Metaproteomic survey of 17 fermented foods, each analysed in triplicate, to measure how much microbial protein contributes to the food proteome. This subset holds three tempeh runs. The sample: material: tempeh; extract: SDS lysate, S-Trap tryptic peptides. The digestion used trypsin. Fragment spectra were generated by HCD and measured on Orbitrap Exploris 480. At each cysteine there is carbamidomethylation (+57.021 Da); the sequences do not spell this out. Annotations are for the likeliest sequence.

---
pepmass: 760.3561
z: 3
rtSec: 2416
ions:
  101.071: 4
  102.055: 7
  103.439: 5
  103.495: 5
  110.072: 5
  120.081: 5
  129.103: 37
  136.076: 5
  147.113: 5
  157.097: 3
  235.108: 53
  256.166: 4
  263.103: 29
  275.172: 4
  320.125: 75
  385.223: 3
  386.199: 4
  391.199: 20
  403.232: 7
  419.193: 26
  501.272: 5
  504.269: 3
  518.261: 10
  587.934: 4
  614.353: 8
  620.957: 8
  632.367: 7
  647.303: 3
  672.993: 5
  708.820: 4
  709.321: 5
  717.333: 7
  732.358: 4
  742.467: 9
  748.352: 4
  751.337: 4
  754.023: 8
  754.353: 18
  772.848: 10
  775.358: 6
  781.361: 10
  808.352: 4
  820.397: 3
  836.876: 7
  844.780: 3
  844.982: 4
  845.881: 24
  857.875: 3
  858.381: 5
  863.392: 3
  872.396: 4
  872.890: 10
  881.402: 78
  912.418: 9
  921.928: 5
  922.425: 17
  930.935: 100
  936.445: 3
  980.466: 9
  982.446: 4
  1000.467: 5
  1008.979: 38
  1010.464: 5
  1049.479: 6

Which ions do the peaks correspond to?
mz,ion
147.113,y1 +K
275.172,y2 +Q
403.232,y3 +Q
647.303,y5 +ED
775.358,y6 +Q
912.418,y7 +H
1049.479,y8 +H
717.333,y11++ +QQQ
781.361,y12++ +Q
845.881,y13++ +E
930.935,y15++ +VA
980.466,y16++ +V
1008.979,y17++ +G
672.993,y17+++
263.103,b2 +DF
320.125,b3 +G
419.193,b4 +V
518.261,b5 +V
881.402,b15++
129.103,y1-H2O
385.223,y3-H2O
708.820,y11-NH3++
772.848,y12-NH3++
836.876,y13-H2O++
921.928,y15-H2O++
922.425,y15-NH3++
1000.467,y17-NH3++
872.396,b15-H2O++
872.890,b15-NH3++
235.108,a2
391.199,a4
754.353,precursor-H2O+++
157.097,GV internal
256.166,GVV internal
101.071,imm. Q
102.055,imm. E
110.072,imm. H
120.081,imm. F
709.321,y11-NH3++ iso1

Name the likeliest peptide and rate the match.
DFGVVAEQQQQHHQEDQQK
Assignment confidence: almost certain
Alternative assignments: n/a